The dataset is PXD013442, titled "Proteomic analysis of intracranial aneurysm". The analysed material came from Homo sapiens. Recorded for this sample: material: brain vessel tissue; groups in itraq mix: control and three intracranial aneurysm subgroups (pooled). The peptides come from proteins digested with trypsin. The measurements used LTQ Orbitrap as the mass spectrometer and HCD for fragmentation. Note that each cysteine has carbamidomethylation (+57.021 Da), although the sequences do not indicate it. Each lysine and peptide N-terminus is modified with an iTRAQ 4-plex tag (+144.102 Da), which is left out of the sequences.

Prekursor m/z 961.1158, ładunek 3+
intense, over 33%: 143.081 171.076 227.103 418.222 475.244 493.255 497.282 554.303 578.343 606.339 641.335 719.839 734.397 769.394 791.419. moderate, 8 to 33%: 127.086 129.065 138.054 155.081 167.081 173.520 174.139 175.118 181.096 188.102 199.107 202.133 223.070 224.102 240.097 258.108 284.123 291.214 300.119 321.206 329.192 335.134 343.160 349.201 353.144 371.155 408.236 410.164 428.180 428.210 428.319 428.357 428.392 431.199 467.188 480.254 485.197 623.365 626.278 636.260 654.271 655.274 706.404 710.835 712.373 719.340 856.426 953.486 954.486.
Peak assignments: y1 +R at 175.118 | y3 +GP at 329.192 | y5 +PA at 497.282 | y6 +G at 554.303 | y7 +S at 641.335 | y8 +A at 712.373 | y9 +G at 769.394 | y10 +S at 856.426 | y11 +P at 953.486 | y16^2+ at 719.340 | b1 +G at 202.133 | b2 +F at 349.201 | b4 +SG at 493.255 | b5 +L at 606.339 | b6 +Q at 734.397 | b7 +G at 791.419 | y5-17 at 480.254 | y16-17^2+ at 710.835 | b3-18 at 418.222 | b4-18 at 475.244 | a1 at 174.139 | a2 at 321.206 | a3 at 408.236 | a5 at 578.343 | a6 at 706.404 | GP-28 internal at 127.086 | GA internal at 129.065 | GP(ox)-28 internal at 143.081 | GP internal at 155.081 | GP(ox) internal at 171.076 | P(ox)P(ox)-28 internal at 199.107 | P(ox)P(ox) internal at 227.103 | EQ-18 internal at 240.097 | EQ internal at 258.108 | GP(ox)P(ox) internal at 284.123 | P(ox)GE internal at 300.119 | P(ox)P(ox)GS internal at 371.155 | P(ox)GEQ internal at 428.180 | P(ox)GEQG internal at 485.197 | y11 isotope at 954.486
Candidate peptides:
1) GFSGLQGP(ox)P(ox)GP(ox)P(ox)GSP(ox)GEQGPSGASGPAGPR 65%